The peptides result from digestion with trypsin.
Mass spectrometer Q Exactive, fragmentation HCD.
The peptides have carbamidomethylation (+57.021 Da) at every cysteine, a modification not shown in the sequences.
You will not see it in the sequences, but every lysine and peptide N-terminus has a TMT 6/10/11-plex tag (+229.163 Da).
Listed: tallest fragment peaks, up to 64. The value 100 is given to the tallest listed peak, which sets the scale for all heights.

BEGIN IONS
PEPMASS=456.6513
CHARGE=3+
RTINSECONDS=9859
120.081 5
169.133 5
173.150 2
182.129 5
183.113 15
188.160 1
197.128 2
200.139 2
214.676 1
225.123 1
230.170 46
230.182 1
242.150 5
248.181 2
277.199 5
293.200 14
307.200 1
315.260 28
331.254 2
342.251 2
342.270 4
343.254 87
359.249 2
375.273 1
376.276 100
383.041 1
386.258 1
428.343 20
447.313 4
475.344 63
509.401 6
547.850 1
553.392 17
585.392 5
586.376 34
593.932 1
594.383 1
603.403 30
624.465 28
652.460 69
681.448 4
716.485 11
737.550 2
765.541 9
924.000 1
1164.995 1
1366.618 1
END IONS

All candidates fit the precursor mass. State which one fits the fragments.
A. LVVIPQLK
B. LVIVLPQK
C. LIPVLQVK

C

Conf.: near certain
Fragment ions: 169.133 (PV-CO internal), 197.128 (PV internal), 230.170 (tag ion), 242.150 (LQ internal), 315.260 (a1+), 343.254 (b1+), 359.249 (y1-NH3+), 376.276 (y1+), 428.343 (a2+), 475.344 (y2+), 553.392 (b3+), 585.392 (y3-H2O+), 586.376 (y3-NH3+), 603.403 (y3+), 624.465 (a4+), 652.460 (b4+), 716.485 (y4+), 737.550 (a5+), 765.541 (b5+)